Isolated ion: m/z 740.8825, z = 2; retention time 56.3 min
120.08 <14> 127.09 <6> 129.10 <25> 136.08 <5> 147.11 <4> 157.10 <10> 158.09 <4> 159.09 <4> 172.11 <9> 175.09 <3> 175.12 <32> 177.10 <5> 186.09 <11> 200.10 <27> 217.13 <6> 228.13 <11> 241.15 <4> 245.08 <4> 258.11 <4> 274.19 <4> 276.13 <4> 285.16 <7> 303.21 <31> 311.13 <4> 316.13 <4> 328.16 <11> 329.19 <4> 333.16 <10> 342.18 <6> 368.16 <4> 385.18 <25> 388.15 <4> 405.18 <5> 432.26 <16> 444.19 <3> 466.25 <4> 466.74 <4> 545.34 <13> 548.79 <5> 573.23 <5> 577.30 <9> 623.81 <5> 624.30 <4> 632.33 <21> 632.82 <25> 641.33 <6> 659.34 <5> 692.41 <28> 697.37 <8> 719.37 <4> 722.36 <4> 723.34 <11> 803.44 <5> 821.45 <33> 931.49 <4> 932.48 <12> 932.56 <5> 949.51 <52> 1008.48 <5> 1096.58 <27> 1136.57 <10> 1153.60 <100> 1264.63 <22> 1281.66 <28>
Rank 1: (+43.01)-GVQGFQEFLEKR (0.99)
Modifications: carbamylation on the N-terminus | Calculated mass: 1479.7470 Da | Precursor mass error: +2.3 ppm | Bonds covered: 10 of 11 | Source protein: Constitutive coactivator of PPAR-gamma-like protein 2 (FAM120C, Q9NX05) | Location: 2-13 | Protein's organism: Homo sapiens
Assignments: imm. F (120.08) | y(1)-NH3 (158.09) | a(2) (172.11) | y(1) (175.12) | internal QG (186.09) | b(2) (200.10) | internal VQ (228.13) | internal QE (258.11) | internal FQ (276.13) | internal VQG (285.16) | y(2) (303.21) | b(3)-NH3 (311.13) | b(3) (328.16) | internal QGF (333.16) | b(4)-NH3 (368.16) | b(4) (385.18) | internal FQE (405.18) | y(3) (432.26) | y(7)-H2O²⁺ (466.25) | y(7)-NH3²⁺ (466.74) | y(4) (545.34) | y(8)²⁺ (548.79) | y(9)²⁺ (577.30) | y(10)-H2O²⁺ (632.33) | y(10)-NH3²⁺ (632.82) | y(10)²⁺ (641.33) | y(5) (692.41) | y(6)-H2O (803.44) | y(6) (821.45) | y(7)-H2O (931.49) | y(7)-NH3 (932.48) | y(7) (949.51) | y(8) (1096.58) | y(9)-NH3 (1136.57) | y(9) (1153.60) | y(10)-NH3 (1264.63) | y(10) (1281.66)

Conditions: Species: Homo sapiens. Recorded for this sample: clinical group: histologically normal; time: fetal; material: testis; extract: basic reversed-phase peptide fractionation; method: basic reversed-phase fractionation, LTQ Orbitrap Elite; fraction: 11. Digestion was done with trypsin. Precursors were fragmented using HCD.